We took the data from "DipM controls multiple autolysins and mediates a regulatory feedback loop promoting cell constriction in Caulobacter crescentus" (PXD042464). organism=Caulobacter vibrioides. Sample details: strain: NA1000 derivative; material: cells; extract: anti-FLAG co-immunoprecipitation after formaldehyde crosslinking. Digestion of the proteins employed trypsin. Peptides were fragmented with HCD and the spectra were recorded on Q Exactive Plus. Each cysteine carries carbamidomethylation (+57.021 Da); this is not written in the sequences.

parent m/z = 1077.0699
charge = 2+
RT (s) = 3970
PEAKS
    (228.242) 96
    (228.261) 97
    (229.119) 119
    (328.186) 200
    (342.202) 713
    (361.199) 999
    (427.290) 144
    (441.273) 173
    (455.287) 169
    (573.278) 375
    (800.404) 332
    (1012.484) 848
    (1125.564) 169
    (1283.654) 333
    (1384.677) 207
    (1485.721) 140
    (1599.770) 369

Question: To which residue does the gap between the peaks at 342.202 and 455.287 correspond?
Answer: Spacing 113.085 -> leucine or isoleucine (L/I), residue mass 113.084.

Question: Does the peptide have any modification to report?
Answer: No reportable modification.

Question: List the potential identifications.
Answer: LIDLVNTTSALPDNIPDWR
Probability: 0.99

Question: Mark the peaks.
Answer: 361.199 y2 | 1012.484 y8 | 342.202 b3 | 573.278 y4 | 1599.770 y14 | 1283.654 y11 | 800.404 y6 | 1384.677 y12 | 328.186 DLV internal | 441.273 IDLV internal | 455.287 b4 | 1125.564 y9 | 427.290 a4 | 1485.721 y13 | 229.119 ID internal